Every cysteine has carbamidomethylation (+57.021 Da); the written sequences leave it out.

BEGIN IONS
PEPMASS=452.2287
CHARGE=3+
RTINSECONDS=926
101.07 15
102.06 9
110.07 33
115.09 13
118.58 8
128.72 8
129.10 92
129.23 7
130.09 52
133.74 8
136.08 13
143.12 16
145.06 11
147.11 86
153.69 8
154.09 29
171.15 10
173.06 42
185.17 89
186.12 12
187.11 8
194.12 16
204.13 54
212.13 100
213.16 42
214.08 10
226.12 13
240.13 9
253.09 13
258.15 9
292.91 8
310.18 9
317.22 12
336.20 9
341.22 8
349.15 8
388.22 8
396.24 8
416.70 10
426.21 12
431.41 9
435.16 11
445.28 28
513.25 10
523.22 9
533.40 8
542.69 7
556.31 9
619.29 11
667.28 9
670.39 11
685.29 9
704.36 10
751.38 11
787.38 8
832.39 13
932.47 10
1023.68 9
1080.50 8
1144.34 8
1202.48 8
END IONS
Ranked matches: {"DGSPRGDPQGALGK": "very high"}
Chemical formula: C55H91N19O21
Calculated mass: 1353.6637 Da
Matched intensity: 41%
Protein match: Epiplakin (Eppk1, Q8R0W0)
Location: 2506-2519
Organism: Mus musculus
Assignments:
y1	147.11
y2	204.13
y3	317.22
y5	445.28
y7	670.39
b2	173.06
b5	513.25
b7	685.29
y1-H2O	129.10
y1-NH3	130.09
y2-H2O	186.12
y2-NH3	187.11
y6-NH3	556.31
b7-H2O	667.28
a2	145.06
internal PRGD	426.21
imm Q	101.07

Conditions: The sample material stems from Mus musculus. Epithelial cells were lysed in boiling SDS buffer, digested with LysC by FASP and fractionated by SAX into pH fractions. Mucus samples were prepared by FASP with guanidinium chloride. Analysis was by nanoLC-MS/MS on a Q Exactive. Sample details: treatment: germ-free. Method used for fragmentation: HCD.